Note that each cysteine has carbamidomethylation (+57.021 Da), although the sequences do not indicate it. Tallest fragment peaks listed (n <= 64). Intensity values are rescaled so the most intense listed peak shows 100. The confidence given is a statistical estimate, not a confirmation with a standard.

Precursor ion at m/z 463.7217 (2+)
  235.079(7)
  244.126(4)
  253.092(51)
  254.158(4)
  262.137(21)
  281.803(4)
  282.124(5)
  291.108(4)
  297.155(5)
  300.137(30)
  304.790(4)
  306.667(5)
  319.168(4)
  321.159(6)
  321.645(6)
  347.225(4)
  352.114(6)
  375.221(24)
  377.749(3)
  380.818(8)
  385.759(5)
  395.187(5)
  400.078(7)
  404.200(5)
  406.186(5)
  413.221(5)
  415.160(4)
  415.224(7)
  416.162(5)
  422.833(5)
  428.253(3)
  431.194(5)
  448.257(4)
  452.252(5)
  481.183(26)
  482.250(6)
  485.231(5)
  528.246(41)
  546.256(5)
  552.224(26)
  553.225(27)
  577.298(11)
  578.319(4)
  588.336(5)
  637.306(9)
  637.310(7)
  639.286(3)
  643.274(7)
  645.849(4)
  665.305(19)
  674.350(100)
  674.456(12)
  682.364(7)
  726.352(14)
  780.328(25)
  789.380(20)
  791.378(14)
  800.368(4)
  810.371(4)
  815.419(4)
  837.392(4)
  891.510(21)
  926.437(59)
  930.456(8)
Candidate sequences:
1. HDPMALDK (99%)
Calculated mass: 925.4328 Da | Mass error: -4.2 ppm | Explained intensity: 64% | Cleavages seen: 7 of 7 | Protein: Small ribosomal subunit protein uS3 (rpsC, B8H4E0) | Location: 210-217 | Taxon: Caulobacter vibrioides | Peptide ends: one end was not made by the enzyme
Matched peaks: 262.14 y2, 375.22 y3, 577.30 y5, 674.35 y6, 789.38 y7, 395.19 y7++, 253.09 b2, 481.18 b4, 552.22 b5, 665.31 b6, 780.33 b7, 244.13 y2-H2O, 428.25 y4-H2O, 235.08 b2-H2O, 637.31 a6, 926.44 prec, 300.14 internal-PMA, 413.22 internal-PMAL, 415.16 internal-DPMA, 431.19 internal-MALD, 528.25 internal-PMALD

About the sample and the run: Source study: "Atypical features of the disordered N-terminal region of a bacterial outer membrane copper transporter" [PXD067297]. Organism: Caulobacter vibrioides NA1000. Conditions of this sample: strain: NA1000; medium: PYE. Digestion: trypsin. Mass spectrometer used: timsTOF Pro.